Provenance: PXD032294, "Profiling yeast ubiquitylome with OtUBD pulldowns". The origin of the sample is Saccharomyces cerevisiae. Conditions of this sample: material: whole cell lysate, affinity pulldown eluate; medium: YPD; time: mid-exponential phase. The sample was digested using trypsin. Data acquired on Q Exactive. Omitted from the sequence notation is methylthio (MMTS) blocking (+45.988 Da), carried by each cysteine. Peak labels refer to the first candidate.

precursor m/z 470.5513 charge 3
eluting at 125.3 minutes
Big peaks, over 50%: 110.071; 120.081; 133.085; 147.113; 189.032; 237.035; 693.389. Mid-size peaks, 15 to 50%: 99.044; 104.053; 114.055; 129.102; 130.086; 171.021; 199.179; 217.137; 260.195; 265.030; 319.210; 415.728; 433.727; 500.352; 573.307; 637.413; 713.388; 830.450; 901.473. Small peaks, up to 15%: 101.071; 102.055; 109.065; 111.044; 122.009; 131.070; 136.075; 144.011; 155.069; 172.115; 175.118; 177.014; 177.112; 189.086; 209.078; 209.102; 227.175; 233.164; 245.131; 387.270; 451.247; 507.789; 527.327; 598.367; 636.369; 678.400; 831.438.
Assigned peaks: 147.113 -> y1; 260.195 -> y2; 636.369 -> y6; 693.389 -> y7; 830.450 -> y8; 415.728 -> y8++; 451.247 -> y9++; 507.789 -> y10++; 573.307 -> y11++; 265.030 -> b2; 129.102 -> y1-H2O; 130.086 -> y1-NH3; 237.035 -> a2; 209.102 -> internal-AH; 217.137 -> internal-MI-CO; 245.131 -> internal-MI; 104.053 -> imm(M); 110.071 -> imm(H); 120.081 -> imm(F)
Leading candidate: DCMIAHGAASFLK
Conf.: secure, 99%
PTMs: only the fixed ones; Chemical formula: C60H96N16O17S3; Monoisotopic mass: 1408.6301 Da; From protein: DNA-directed RNA polymerase II subunit RPB2 (RPB2, P08518); Residues: 1136-1148; Taxon: Saccharomyces cerevisiae; Measured neutral mass: 1408.632 Da; Residues whose order the peaks leave open: D1-C2, A8-F11